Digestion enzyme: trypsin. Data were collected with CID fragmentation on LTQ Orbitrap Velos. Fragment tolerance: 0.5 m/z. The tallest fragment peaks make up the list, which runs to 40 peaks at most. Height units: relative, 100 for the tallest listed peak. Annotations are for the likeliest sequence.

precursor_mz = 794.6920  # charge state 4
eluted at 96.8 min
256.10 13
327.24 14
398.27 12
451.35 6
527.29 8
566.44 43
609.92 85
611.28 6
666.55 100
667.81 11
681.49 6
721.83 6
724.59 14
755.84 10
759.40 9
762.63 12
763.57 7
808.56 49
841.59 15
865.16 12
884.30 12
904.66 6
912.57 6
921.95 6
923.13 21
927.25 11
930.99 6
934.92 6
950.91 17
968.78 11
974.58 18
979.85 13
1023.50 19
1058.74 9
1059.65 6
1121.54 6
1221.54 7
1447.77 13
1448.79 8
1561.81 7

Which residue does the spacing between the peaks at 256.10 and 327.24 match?
With a residue mass of 71.04, alanine (A) matches the gap of 71.14.

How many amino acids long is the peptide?
Its length is 26 residues.

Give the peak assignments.
256.10	b3
327.24	b4
398.27	b5
451.35	y1
527.29	b6
566.44	y7++
609.92	y8++
611.28	b11++
666.55	y9++
667.81	b12++
724.59	b13++
755.84	y17+++
808.56	y12++
841.59	y19+++
865.16	y13++
884.30	y20+++
912.57	y14-H2O++
921.95	y14++
923.13	b17++
927.25	y21+++
950.91	y22+++
974.58	y23+++
979.85	b18++
1023.50	b19++
1058.74	b10
1221.54	b11
1447.77	b13
1448.79	b13 13C

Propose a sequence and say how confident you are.
[Acetyl]-AAAAAEQQQFYLLLGNLLSPDNVVRK[iTRAQ8plex]
Conf.: confident
Lower-ranked matches: n/a

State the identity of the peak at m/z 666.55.
m/z 666.55 corresponds to y9++, i.e. the last 9 residues (LSPDNVVRK), charge 2+.

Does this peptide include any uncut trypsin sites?
1, namely after R25.

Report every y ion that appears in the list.
y1, y7, y8, y9, y12, y13, y14, y17, y19, y20, y21, y22 and y23.

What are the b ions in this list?
b3, b4, b5, b6, b10, b11, b12, b13, b17, b18 and b19.